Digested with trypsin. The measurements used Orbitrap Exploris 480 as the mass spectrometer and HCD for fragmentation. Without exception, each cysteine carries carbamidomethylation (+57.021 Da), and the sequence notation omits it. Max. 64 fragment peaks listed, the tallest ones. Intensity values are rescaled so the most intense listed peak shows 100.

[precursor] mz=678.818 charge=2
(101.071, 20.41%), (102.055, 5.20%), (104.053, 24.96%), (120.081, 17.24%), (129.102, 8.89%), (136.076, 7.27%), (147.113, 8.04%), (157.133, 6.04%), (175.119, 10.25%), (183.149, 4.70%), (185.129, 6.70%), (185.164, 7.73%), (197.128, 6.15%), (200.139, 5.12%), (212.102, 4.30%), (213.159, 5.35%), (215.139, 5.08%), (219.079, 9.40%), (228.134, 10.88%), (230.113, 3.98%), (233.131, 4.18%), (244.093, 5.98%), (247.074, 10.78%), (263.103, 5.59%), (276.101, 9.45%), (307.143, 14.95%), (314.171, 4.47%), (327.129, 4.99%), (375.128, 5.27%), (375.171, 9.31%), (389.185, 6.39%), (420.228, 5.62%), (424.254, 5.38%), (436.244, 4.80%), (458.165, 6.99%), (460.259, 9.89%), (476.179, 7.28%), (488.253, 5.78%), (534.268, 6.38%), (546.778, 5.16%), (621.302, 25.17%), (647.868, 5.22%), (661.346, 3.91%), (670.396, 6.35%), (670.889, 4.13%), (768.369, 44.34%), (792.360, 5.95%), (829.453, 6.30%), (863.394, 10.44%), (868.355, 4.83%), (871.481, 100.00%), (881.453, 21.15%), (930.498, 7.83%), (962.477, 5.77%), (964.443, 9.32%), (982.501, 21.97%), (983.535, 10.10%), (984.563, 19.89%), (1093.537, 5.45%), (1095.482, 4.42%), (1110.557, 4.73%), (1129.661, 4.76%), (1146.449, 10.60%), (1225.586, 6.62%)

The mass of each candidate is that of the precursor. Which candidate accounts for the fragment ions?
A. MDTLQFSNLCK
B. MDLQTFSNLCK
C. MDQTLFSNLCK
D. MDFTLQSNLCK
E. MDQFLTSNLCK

C, i.e. MDQTLFSNLCK. Count the b and y ions that match: 9 for A, 9 for B, 12 for C, 8 for D and 10 for E.

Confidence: very strong, 99%
Marked peaks: 768.369 (y6+) | 621.302 (y5+) | 104.053 (immonium M) | 982.501 (y8+) | 881.453 (y7+) | 101.071 (immonium Q) | 120.081 (immonium F) | 307.143 (y2+) | 247.074 (b2+) | 219.079 (a2+) | 129.102 (y1-H2O+) | 147.113 (y1+) | 476.179 (b4+) | 458.165 (b4-H2O+) | 1225.586 (y10+) | 534.268 (y4+) | 420.228 (y3+) | 1093.537 (y9-NH3+) | 546.778 (y9-H2O++) | 1110.557 (y9+)